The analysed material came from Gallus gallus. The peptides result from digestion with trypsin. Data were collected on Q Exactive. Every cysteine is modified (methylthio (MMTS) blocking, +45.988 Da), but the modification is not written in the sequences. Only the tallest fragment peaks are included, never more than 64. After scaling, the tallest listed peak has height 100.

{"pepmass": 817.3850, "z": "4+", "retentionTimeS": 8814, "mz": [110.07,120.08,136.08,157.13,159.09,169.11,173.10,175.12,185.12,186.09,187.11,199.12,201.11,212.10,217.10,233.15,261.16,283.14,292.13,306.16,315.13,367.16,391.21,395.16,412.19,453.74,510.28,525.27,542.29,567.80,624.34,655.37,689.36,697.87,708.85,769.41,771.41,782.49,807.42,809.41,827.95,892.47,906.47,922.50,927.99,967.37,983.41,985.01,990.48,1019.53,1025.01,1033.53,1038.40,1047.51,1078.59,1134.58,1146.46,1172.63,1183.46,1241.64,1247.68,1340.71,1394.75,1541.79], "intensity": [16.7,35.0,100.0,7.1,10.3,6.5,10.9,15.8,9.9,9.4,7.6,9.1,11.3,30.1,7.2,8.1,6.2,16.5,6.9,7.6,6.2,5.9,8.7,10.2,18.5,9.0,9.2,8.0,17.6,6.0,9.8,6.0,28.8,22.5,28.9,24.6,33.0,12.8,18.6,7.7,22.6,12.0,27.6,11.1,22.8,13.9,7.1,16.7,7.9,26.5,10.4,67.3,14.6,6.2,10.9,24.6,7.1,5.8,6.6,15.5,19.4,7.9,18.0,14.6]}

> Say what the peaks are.
175.12 = y(1) +R, 306.16 = y(2) +M, 542.29 = y(4) +HV, 655.37 = y(5) +I, 769.41 = y(6) +N, 906.47 = y(7) +H, 453.74 = y(7)(2+), 510.28 = y(8)(2+) +I, 1134.58 = y(9) +D, 567.80 = y(9)(2+), 1247.68 = y(10) +L, 624.34 = y(10)(2+), 1394.75 = y(11) +F, 697.87 = y(11)(2+), 1541.79 = y(12) +F, 771.41 = y(12)(2+), 827.95 = y(13)(2+) +L, 892.47 = y(14)(2+) +E, 927.99 = y(15)(2+) +A, 985.01 = y(16)(2+) +N, 1033.53 = y(17)(2+) +P, 689.36 = y(17)(3+), 967.37 = b(10), 1038.40 = b(11) +A, 525.27 = y(4)-17, 212.10 = b(3)-18, 1183.46 = b(12)-18, 261.16 = LF internal, 283.14 = PNA internal, 315.13 = NAE internal, 412.19 = PNAE internal, 110.07 = imm(H), 120.08 = imm(F), 136.08 = imm(Y)

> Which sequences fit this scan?
1. ATGGGYESEDAYPNAELFFLDIHNIHVMR - 0.99

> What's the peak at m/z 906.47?
mz=906.47; ion=y(7); description=the last 7 residues (HNIHVMR), charge 1+

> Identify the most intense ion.
Identity of m/z 136.08: imm(Y) - the immonium ion of tyrosine.

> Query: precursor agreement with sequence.
The calculated value is m/z 817.3857, and the resulting error is -0.9 ppm.

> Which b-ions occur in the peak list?
b10 and b11.